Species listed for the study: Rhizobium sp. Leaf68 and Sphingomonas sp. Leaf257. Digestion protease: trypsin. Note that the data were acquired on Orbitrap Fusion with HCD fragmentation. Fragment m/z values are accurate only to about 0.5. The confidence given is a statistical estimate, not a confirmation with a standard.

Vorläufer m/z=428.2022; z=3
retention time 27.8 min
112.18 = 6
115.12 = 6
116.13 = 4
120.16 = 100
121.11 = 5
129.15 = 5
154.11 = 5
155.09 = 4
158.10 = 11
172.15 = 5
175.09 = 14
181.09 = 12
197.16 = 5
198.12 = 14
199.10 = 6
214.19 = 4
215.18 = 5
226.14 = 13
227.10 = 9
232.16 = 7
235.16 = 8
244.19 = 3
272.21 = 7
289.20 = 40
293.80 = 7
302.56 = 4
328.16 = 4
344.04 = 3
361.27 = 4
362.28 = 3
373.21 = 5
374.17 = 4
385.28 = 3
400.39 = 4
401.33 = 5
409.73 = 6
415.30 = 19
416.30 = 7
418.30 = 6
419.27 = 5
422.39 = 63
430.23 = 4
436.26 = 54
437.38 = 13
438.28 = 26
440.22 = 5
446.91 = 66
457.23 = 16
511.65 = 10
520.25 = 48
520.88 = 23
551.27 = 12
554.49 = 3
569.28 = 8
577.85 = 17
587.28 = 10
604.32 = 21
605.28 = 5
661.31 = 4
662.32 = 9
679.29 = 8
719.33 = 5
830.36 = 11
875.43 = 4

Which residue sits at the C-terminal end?
R, arginine.

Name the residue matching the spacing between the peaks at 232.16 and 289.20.
With a residue mass of 57.02, glycine (G) matches the gap of 57.04.

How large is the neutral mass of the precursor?
1281.585 Da, found by subtracting 1.00728 from the m/z and multiplying the difference by 3.

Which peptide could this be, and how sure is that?
QDFGRQDFGGR
Estimated confidence: 0.99

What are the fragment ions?
imm. F (120.16) | y8++ (446.91) | p-H2O+++ (422.39) | y4 (436.26) | y9++ (520.25) | y3 (289.20) | b5 (604.32) | b7-H2O++ (415.30) | y10++ (577.85) | y1 (175.09) | y4 13C (437.38) | b2-H2O (226.14) | y5 (551.27) | y1-NH3 (158.10) | b7-NH3 (830.36) | b5-NH3 (587.28) | y6-NH3 (662.32) | y6 (679.29) | y2 (232.16) | b3-H2O (373.21) | b5 13C (605.28) | y2-NH3 (215.18) | b4-H2O (430.23) | y2-H2O (214.19) | y8-NH3 (875.43) | y6-H2O (661.31) | b2 (244.19)

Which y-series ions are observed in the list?
y1, y2, y3, y4, y5, y6, y8, y9 and y10.

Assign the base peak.
The ion imm. F accounts for m/z 120.16: the immonium ion of phenylalanine.